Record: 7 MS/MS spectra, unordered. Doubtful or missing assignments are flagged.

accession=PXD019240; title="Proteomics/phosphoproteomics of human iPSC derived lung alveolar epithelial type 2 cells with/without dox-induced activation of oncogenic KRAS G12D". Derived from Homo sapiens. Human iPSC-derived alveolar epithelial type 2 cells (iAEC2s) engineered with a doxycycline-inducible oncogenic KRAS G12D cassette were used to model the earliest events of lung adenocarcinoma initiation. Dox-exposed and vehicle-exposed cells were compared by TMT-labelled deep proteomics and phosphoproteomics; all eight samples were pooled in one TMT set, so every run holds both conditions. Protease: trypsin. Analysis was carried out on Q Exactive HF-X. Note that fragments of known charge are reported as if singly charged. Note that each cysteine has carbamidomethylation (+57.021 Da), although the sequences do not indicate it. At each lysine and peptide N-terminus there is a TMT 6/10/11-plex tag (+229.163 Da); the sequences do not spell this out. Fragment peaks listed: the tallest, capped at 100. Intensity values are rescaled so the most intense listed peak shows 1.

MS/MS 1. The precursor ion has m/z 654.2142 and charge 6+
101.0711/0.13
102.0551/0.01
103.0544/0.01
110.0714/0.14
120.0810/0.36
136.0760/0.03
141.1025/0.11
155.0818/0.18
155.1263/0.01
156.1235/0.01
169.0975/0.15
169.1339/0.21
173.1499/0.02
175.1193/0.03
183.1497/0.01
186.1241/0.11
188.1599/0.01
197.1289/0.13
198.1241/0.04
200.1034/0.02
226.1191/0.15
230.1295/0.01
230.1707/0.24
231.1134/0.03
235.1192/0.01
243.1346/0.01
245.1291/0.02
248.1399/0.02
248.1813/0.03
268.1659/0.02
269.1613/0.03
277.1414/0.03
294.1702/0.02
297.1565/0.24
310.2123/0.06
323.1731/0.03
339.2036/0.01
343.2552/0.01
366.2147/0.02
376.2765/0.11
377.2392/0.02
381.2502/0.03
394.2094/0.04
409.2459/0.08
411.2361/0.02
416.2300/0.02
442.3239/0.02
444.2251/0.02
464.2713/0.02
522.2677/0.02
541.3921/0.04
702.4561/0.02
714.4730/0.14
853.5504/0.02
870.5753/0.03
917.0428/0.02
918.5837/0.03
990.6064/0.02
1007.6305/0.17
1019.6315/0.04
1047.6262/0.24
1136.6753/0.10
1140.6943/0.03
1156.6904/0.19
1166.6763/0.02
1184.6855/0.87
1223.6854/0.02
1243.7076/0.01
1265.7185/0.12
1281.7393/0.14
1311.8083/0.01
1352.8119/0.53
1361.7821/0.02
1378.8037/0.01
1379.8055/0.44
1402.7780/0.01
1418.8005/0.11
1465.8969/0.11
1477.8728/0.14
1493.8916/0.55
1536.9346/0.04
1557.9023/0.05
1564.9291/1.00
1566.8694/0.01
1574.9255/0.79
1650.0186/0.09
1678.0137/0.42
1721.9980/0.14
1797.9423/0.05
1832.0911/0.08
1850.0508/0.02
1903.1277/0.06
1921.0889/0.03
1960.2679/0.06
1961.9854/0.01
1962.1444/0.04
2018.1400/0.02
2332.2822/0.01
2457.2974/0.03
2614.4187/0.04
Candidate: FSPKEHPVLALPGAPAQFPVLEEHRPLQK
ID confidence: 99%
PTMs: only the fixed ones; Monoisotopic mass: 3919.2445 Da; Precursor error: -0.7 ppm; Neutral mass: 3919.242 Da; Residues whose order the peaks leave open: P3-K4, V8-L9, P12-G13, P26-Q28
Peaks accounted for: 1564.9291 [b10+] | 1184.6855 [b6+] | 1574.9255 [y11+] | 1493.8916 [b9+] | 1678.0137 [b11+] | 120.0810 [imm. F] | 230.1707 [tag ion] | 1047.6262 [b5+] | 297.1565 [PAQ internal] | 169.1339 [PV-CO internal] | 1156.6904 [a6+] | 155.0818 [PG internal] | 1007.6305 [y6+] | 169.0975 [AP internal] | 226.1191 [PGA internal] | 1281.7393 [b7+] | 1477.8728 [y10+] | 1721.9980 [y12+] | 714.4730 [y4+] | 110.0714 [imm. H] | 101.0711 [imm. Q] | 197.1289 [PV internal] | 1265.7185 [y8+] | 141.1025 [AP-CO internal] | 1465.8969 [a9+] | 376.2765 [y1+] | 1136.6753 [y7+] | 1650.0186 [a11+] | 1832.0911 [b13+] | 310.2123 [PVL internal] | 1903.1277 [b14+] | 1557.9023 [y11-NH3+] | 1536.9346 [a10+] | 394.2094 [PGAPA internal] | 1019.6315 [a5+] | 918.5837 [b4+] | 381.2502 [PVLA internal] | 323.1731 [PGAP internal] | 870.5753 [y5+] | 1921.0889 [y14+] | 2018.1400 [y15+] | 464.2713 [b2+] | 377.2392 [b1+] | 1850.0508 [y13+] | 444.2251 [PAQF internal] | 1166.6763 [b6-H2O+] | 1361.7821 [y9-NH3+] | 200.1034 [AQ internal] | 522.2677 [PGAPAQ internal] | 294.1702 [HR internal] | 990.6064 [y6-NH3+] | 268.1659 [LPG internal] | 853.5504 [y5-NH3+] | 245.1291 [FP internal] | 235.1192 [HP internal] | 102.0551 [imm. E] | 1378.8037 [y9+] | 339.2036 [PLQ internal] | 243.1346 [LE internal]

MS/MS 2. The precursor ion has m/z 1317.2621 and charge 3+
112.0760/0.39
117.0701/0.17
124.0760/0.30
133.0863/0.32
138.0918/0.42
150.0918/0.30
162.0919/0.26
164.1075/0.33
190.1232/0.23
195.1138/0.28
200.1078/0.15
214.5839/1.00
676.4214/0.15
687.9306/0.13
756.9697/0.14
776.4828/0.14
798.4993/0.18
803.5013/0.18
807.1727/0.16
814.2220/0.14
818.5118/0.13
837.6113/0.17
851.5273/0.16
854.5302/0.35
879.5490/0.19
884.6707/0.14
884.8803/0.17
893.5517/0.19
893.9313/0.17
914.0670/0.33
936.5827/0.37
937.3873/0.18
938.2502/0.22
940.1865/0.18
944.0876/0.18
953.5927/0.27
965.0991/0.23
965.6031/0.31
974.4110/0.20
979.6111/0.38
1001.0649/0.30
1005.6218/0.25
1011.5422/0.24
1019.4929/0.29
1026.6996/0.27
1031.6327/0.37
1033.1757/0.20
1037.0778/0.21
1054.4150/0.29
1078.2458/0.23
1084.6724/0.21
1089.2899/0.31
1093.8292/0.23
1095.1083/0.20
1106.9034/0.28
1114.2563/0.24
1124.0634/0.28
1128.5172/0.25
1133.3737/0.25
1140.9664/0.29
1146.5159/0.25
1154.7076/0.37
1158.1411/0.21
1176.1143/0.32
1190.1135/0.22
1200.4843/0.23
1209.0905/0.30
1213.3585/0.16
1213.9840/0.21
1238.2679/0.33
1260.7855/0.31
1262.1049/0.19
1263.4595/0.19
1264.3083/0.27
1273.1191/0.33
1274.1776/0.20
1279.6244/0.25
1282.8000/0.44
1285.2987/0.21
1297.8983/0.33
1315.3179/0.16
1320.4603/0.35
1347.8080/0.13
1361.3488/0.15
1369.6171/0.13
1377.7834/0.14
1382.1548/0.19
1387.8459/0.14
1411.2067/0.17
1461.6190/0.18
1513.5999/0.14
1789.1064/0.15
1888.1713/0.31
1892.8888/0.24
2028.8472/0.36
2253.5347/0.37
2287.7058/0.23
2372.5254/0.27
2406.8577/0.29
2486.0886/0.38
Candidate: no reliable match
Neutral mass: 3948.764 Da

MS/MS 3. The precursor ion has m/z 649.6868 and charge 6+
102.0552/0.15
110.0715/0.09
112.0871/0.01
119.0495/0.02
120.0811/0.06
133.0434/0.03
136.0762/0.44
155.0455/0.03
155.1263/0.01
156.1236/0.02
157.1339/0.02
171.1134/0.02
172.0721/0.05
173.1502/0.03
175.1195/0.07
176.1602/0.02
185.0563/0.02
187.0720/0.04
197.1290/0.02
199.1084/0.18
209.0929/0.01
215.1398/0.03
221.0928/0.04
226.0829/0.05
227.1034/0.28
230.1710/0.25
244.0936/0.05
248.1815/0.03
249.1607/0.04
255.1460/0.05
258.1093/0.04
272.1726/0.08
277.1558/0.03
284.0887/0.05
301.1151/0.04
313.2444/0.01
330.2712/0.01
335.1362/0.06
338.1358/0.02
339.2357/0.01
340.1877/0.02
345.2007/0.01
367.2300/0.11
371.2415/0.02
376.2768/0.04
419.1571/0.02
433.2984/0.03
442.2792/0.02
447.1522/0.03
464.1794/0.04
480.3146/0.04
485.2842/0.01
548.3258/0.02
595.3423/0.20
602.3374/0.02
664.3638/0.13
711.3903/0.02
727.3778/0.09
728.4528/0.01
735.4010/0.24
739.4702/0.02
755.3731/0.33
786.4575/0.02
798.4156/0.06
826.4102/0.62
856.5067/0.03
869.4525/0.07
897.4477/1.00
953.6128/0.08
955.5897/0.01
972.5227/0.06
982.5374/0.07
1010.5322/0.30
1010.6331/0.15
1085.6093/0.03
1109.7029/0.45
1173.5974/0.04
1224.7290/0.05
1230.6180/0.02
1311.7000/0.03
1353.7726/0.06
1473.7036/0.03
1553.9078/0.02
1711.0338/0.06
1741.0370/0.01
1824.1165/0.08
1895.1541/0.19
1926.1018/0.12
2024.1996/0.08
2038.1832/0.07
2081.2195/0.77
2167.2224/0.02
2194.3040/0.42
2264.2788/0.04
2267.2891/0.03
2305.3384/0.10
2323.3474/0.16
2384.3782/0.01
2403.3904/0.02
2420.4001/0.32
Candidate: HIDCAAIYGNEPEIGEALKEDVGPGKAVPR
ID confidence: 99%
PTMs: only the fixed ones; Monoisotopic mass: 3892.0762 Da; Precursor error: +0.3 ppm; Neutral mass: 3892.077 Da; Residues whose order the peaks leave open: N10-E11, P24-K26
Peaks accounted for: 897.4477 [b6+] | 2081.2195 [y16+] | 826.4102 [b5+] | 1109.7029 [y9+] | 136.0762 [imm. Y] | 2194.3040 [y17+] | 755.3731 [b4+] | 2420.4001 [y19+] | 1010.5322 [b7+] | 227.1034 [EP internal] | 230.1710 [tag ion] | 595.3423 [b3+] | 1895.1541 [y14+] | 199.1084 [EP-CO internal] | 2323.3474 [y18+] | 1010.6331 [y8+] | 102.0552 [imm. E] | 367.2300 [b1+] | 2305.3384 [y18-H2O+] | 110.0715 [imm. H] | 727.3778 [a4+] | 1824.1165 [y13+] | 272.1726 [y2+] | 953.6128 [y7+] | 2024.1996 [y15+] | 869.4525 [a6+] | 175.1195 [y1+] | 982.5374 [a7+] | 335.1362 [YGN internal] | 1711.0338 [y12+] | 1353.7726 [y11+] | 798.4156 [a5+] | 1224.7290 [y10+] | 226.0829 [NE-H2O internal] | 255.1460 [y2-NH3+] | 172.0721 [GN internal] | 244.0936 [NE internal] | 480.3146 [b2+] | 1173.5974 [b8+] | 301.1151 [GNE internal] | 221.0928 [YG internal] | 464.1794 [YGNE internal] | 258.1093 [GEA internal] | 187.0720 [GE internal] | 249.1607 [IY-CO internal] | 1473.7036 [b11+] | 133.0434 [imm. C(cam)] | 277.1558 [IY internal] | 2403.3904 [y19-NH3+] | 340.1877 [PEI internal] | 197.1290 [VP internal] | 602.3374 [KED internal] | 371.2415 [y3+] | 1230.6180 [b9+] | 442.2792 [y4+] | 171.1134 [IG internal] | 339.2357 [a1+] | 209.0929 [EP-H2O internal] | 112.0871 [imm. R-NH3]

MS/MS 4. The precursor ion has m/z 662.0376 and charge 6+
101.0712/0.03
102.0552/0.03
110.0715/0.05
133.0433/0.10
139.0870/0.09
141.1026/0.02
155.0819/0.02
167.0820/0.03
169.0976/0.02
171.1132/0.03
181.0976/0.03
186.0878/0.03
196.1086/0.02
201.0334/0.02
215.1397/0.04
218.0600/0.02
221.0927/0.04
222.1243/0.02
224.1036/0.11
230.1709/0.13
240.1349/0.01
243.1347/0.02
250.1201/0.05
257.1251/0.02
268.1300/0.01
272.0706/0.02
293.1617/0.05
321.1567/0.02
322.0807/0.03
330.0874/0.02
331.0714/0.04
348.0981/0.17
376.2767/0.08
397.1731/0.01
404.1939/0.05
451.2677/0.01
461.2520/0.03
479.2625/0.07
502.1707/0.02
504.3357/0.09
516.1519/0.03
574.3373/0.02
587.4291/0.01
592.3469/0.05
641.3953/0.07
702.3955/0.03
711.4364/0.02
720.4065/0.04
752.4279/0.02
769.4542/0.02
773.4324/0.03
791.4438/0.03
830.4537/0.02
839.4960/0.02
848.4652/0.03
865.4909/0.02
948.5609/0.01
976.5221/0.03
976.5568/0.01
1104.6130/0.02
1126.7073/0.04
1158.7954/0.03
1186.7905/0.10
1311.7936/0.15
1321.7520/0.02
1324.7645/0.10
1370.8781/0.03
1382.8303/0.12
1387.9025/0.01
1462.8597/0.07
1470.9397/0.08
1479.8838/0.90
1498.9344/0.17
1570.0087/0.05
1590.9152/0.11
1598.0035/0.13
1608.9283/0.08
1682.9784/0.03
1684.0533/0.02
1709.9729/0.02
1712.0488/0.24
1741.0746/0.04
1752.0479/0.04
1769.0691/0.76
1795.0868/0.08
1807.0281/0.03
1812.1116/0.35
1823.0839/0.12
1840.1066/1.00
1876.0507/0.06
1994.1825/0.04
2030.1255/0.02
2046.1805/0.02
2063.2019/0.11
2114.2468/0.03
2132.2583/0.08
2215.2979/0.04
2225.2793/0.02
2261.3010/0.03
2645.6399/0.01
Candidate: KNQKPSQVNGAPGS[Phospho]PTEPAGQKQHQK
ID confidence: 99%
PTMs: phosphorylation on S14; Monoisotopic mass: 3966.1815 Da; Precursor error: +0.1 ppm; Neutral mass: 3966.182 Da; Residues whose order the peaks leave open: N2-K4, P5-S6, P12-G13, G20-Q21
Peaks accounted for: 1840.1066 [b11+] | 1479.8838 [y9+] | 1769.0691 [b10+] | 1812.1116 [a11+] | 1712.0488 [b9+] | 1498.9344 [b7+] | 1311.7936 [y7+] | 230.1709 [tag ion] | 1598.0035 [b8+] | 1823.0839 [b11-NH3+] | 1382.8303 [y8+] | 2063.2019 [b14-H3PO4+] | 1590.9152 [y10-H2O+] | 1186.7905 [b4+] | 504.3357 [y2+] | 376.2767 [y1+] | 1608.9283 [y10+] | 1470.9397 [a7+] | 641.3953 [y3+] | 1462.8597 [y9-NH3+] | 1876.0507 [y13-H3PO4+] | 110.0715 [imm. H] | 1570.0087 [a8+] | 1126.7073 [y5+] | 1994.1825 [b13+] | 1752.0479 [b10-NH3+] | 1741.0746 [a10+] | 102.0552 [imm. E] | 186.0878 [GQ internal] | 322.0807 [PGS[Phospho] internal] | 1807.0281 [y12+] | 2261.3010 [b16-H3PO4+] | 101.0712 [imm. Q] | 1370.8781 [b6+] | 1158.7954 [a4+] | 155.0819 [PG internal] | 711.4364 [PAGQK internal] | 839.4960 [PAGQKQ internal] | 257.1251 [AGQ internal] | 1709.9729 [y11+] | 769.4542 [y4+] | 141.1026 [AP-CO internal] | 169.0976 [AP internal] | 1684.0533 [a9+] | 2030.1255 [y15-H3PO4+] | 752.4279 [y4-NH3+] | 587.4291 [b1+]

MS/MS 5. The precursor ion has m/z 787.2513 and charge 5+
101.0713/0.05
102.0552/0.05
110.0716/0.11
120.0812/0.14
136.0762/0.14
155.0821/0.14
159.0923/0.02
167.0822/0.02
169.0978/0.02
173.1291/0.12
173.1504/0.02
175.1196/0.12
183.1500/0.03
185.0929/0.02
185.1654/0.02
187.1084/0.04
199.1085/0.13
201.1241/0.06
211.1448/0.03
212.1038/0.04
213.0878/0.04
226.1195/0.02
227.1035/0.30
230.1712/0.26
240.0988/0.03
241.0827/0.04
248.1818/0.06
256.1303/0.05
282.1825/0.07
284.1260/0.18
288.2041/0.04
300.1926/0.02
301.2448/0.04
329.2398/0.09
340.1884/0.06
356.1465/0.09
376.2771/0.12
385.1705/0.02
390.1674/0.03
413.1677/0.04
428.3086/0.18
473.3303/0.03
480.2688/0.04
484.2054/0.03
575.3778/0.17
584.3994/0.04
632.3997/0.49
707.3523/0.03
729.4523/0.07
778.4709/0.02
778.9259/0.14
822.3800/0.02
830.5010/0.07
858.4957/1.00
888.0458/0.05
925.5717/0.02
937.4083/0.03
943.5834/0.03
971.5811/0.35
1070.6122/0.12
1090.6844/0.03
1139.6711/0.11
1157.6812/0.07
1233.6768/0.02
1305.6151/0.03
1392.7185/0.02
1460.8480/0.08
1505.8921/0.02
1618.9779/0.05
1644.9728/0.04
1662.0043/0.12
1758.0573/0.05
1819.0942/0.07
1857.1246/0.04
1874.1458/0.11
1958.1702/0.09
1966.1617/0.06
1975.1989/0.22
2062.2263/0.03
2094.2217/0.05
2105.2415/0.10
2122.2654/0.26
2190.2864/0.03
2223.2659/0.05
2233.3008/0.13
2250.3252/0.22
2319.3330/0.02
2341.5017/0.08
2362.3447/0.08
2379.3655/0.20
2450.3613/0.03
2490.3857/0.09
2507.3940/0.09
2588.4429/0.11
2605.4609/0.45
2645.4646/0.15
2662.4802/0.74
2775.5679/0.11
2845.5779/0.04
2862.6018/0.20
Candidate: VVFGPELVSLGPEEQFTVLSLSAGRPKRPHAR
ID confidence: 99%
PTMs: only the fixed ones; Monoisotopic mass: 3931.2202 Da; Precursor error: -0.0 ppm; Neutral mass: 3931.220 Da; Residues whose order the peaks leave open: P12-E13, S20-R25, P26-R28, P29-A31
Peaks accounted for: 858.4957 [b6+] | 2662.4802 [y22+] | 632.3997 [b4+] | 2605.4609 [y21+] | 971.5811 [b7+] | 227.1035 [PE internal] | 2122.2654 [y17+] | 230.1712 [tag ion] | 1975.1989 [y16+] | 2250.3252 [y18+] | 2862.6018 [y24+] | 2379.3655 [y19+] | 284.1260 [GPE internal] | 428.3086 [b2+] | 575.3778 [b3+] | 2645.4646 [y22-NH3+] | 155.0821 [GP internal] | 120.0812 [imm. F] | 2233.3008 [y18-NH3+] | 199.1085 [PE-CO internal] | 175.1196 [y1+] | 1662.0043 [y13+] | 173.1291 [SL-CO internal] | 2588.4429 [y21-NH3+] | 1139.6711 [b9-H2O+] | 2775.5679 [y23+] | 1874.1458 [y15+] | 110.0716 [imm. H] | 2105.2415 [y17-NH3+] | 1958.1702 [y16-NH3+] | 329.2398 [b1+] | 356.1465 [PEE internal] | 2490.3857 [y20-H2O+] | 2362.3447 [y19-NH3+] | 729.4523 [b5+] | 830.5010 [a6+] | 1157.6812 [b9+] | 282.1825 [LVS-H2O internal] | 340.1884 [PEL internal] | 201.1241 [SL internal] | 888.0458 [y14++] | 102.0552 [imm. E] | 1758.0573 [y14-NH3+] | 101.0713 [imm. Q] | 301.2448 [a1+] | 480.2688 [y4+] | 413.1677 [GPEE internal] | 2845.5779 [y24-NH3+] | 1857.1246 [y15-NH3+] | 1644.9728 [y13-NH3+] | 187.1084 [VS internal] | 943.5834 [a7+] | 484.2054 [PEEQ internal] | 1090.6844 [y7+] | 169.0978 [VS-H2O internal] | 300.1926 [LVS internal]

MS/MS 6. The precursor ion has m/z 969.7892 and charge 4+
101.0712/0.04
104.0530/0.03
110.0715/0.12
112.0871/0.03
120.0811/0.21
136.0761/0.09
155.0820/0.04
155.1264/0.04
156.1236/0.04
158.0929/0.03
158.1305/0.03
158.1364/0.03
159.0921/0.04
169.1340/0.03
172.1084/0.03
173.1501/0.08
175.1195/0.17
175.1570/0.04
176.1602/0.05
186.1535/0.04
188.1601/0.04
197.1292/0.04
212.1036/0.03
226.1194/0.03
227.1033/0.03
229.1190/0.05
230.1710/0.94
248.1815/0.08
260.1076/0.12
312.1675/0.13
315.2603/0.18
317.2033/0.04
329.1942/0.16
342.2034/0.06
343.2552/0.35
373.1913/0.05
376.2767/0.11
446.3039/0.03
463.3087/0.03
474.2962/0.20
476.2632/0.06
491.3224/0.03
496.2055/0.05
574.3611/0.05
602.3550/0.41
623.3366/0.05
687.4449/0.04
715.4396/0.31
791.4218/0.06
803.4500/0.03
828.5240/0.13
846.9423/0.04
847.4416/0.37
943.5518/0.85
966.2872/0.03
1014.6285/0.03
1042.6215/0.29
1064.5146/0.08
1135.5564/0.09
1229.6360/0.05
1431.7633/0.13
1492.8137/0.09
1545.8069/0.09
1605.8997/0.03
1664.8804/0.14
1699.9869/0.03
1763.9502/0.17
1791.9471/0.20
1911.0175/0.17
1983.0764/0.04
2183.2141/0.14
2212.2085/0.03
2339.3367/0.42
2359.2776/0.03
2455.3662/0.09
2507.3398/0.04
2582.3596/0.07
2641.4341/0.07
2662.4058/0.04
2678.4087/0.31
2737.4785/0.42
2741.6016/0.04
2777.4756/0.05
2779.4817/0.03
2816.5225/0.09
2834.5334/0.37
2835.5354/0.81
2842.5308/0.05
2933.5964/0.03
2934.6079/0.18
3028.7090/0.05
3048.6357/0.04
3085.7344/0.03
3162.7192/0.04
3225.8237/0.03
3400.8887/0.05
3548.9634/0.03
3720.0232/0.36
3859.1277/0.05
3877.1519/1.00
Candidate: IMQLLDVPPGEDKGGYVIKASEGPAFFPGR
ID confidence: 99%
PTMs: only the fixed ones; Monoisotopic mass: 3875.1264 Da; Precursor error: +0.3 ppm; Neutral mass: 3875.128 Da; Residues whose order the peaks leave open: P9-D12, K13-V17, S21-E22, P24-A25, P28-G29
Peaks accounted for: 230.1710 [tag ion] | 943.5518 [b6+] | 2835.5354 [y23+ isotope] | 2339.3367 [y18+] | 2737.4785 [y22+] | 602.3550 [b3+] | 2834.5334 [y23+] | 343.2552 [b1+] | 715.4396 [b4+] | 1042.6215 [b7+] | 120.0811 [imm. F] | 474.2962 [b2+] | 315.2603 [a1+] | 175.1195 [y1+] | 329.1942 [y3+] | 312.1675 [y5++] | 828.5240 [b5+] | 260.1076 [MQ internal] | 1135.5564 [y11+] | 136.0761 [imm. Y] | 1492.8137 [y12+] | 2816.5225 [y23-H2O+] | 1064.5146 [y10+] | 476.2632 [y4+] | 791.4218 [y7+] | 342.2034 [LLD internal] | 229.1190 [LD internal] | 373.1913 [MQL internal] | 574.3611 [a3+] | 496.2055 [PPGED internal] | 623.3366 [y5+] | 3400.8887 [b26+] | 3028.7090 [b22+] | 2741.6016 [b19+] | 101.0712 [imm. Q] | 3048.6357 [y25+] | 155.0820 [PG internal] | 687.4449 [a4+] | 197.1292 [VP internal] | 1014.6285 [a7+] | 803.4500 [y13++] | 158.0929 [y1-NH3+] | 3085.7344 [b23+] | 104.0530 [imm. M] | 226.1194 [GPA internal] | 112.0871 [imm. R-NH3] | 2933.5964 [y24+] | 169.1340 [VP-CO internal] | 446.3039 [a2+] | 1605.8997 [y13+]

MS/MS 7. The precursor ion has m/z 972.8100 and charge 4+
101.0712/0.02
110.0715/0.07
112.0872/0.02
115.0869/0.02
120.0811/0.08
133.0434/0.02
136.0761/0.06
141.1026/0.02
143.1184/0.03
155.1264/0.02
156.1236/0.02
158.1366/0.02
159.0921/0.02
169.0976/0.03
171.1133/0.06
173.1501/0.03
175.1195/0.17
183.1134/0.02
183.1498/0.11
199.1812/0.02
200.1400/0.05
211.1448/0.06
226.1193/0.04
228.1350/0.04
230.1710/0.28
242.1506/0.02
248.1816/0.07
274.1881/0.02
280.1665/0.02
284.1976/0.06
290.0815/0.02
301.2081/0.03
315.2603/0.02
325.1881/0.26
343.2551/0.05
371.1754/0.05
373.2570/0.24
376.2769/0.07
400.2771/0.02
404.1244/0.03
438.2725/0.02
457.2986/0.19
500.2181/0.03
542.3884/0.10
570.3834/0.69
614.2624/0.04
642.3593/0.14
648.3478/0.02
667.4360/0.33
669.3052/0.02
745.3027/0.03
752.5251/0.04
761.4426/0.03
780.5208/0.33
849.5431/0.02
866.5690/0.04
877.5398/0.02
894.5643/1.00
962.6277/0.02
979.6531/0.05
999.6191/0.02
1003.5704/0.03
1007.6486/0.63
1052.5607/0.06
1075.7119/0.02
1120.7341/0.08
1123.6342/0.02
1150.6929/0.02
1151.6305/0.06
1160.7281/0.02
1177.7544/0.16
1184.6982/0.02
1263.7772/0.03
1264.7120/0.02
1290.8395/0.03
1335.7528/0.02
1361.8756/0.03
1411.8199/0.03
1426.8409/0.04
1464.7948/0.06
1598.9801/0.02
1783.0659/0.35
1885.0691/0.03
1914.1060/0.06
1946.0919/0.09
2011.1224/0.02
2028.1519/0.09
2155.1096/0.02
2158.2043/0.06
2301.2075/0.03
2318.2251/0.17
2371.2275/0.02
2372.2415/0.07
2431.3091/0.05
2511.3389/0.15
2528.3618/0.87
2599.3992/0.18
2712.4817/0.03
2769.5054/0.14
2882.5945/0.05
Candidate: LNLPINIIGLAPLCENMPSGKANKPGDVVR
ID confidence: 99%
PTMs: only the fixed ones; Monoisotopic mass: 3887.2098 Da; Precursor error: +0.3 ppm; Neutral mass: 3887.211 Da; Residues whose order the peaks leave open: P12-E15, P18-S19, G20-K21, A22-N23, P25-D27
Peaks accounted for: 894.5643 [b6+] | 570.3834 [b3+] | 1007.6486 [b7+] | 1783.0659 [y13+] | 780.5208 [b5+] | 667.4360 [b4+] | 230.1710 [tag ion] | 325.1881 [NLP internal] | 373.2570 [y3+] | 457.2986 [b2+] | 175.1195 [y1+] | 1177.7544 [b9+] | 642.3593 [y6+] | 183.1498 [LP-CO internal] | 542.3884 [a3+] | 2028.1519 [y15+] | 1120.7341 [b8+] | 1914.1060 [y14+] | 211.1448 [LP internal] | 284.1976 [IIG internal] | 171.1133 [IG internal] | 200.1400 [NL-CO internal] | 979.6531 [a7+] | 371.1754 [PLC internal] | 343.2551 [b1+] | 866.5690 [a6+] | 228.1350 [NL internal] | 614.2624 [PLCEN internal] | 752.5251 [a5+] | 404.1244 [CEN internal] | 1290.8395 [b10+] | 500.2181 [PLCE internal] | 1361.8756 [b11+] | 169.0976 [AP internal] | 143.1184 [IG-CO internal] | 745.3027 [PLCENM internal] | 242.1506 [GLA internal] | 1598.9801 [y11+] | 290.0815 [CE internal] | 141.1026 [AP-CO internal] | 133.0434 [imm. C(cam)] | 1160.7281 [b9-NH3+] | 877.5398 [b6-NH3+] | 999.6191 [y7+] | 2011.1224 [y15-NH3+] | 438.2725 [NLPI internal] | 112.0872 [imm. R-NH3] | 1184.6982 [y9+] | 274.1881 [y2+] | 315.2603 [a1+]